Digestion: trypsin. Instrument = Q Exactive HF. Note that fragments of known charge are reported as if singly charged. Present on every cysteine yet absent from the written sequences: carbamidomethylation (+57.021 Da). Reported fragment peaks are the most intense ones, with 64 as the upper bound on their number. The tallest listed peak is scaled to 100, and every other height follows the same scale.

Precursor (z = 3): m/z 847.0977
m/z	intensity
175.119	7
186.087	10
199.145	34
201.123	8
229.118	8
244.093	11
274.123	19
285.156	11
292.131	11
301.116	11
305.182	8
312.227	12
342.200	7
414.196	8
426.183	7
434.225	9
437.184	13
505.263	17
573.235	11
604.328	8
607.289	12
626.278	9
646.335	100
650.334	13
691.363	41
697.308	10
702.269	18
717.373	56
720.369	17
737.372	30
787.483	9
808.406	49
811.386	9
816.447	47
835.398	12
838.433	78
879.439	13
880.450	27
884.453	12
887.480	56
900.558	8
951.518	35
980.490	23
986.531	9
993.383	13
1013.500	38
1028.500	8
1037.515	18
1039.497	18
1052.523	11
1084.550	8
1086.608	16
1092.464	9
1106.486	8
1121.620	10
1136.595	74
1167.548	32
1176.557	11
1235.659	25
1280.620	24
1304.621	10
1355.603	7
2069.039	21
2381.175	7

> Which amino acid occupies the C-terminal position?
Lysine, symbol K.

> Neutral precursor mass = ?
From (m/z − 1.00728) × 3 we get 2538.271 Da.

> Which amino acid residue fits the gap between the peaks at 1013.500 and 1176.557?
The gap comes to 163.057. The residue that fits is tyrosine (Y), residue mass 163.063.

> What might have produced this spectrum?
1. VVLPCSVEEYQVGQLFSVAEASK: 99%

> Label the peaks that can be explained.
305.182,y(3)
434.225,y(4)
505.263,y(5)
604.328,y(6)
691.363,y(7)
838.433,y(8)
951.518,y(9)
1136.595,y(11)
1235.659,y(12)
199.145,b(2)
312.227,b(3)
884.453,b(8)
1013.500,b(9)
1176.557,b(10)
1304.621,b(11)
285.156,QVG internal
573.235,PCSVE internal

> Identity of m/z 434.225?
That peak, m/z 434.225, is y(4): the last 4 residues (EASK), charge 1+.

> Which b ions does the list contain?
b2, b3, b8, b9, b10 and b11.

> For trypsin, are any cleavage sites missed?
The peptide contains none.

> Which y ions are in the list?
y3, y4, y5, y6, y7, y8, y9, y11 and y12.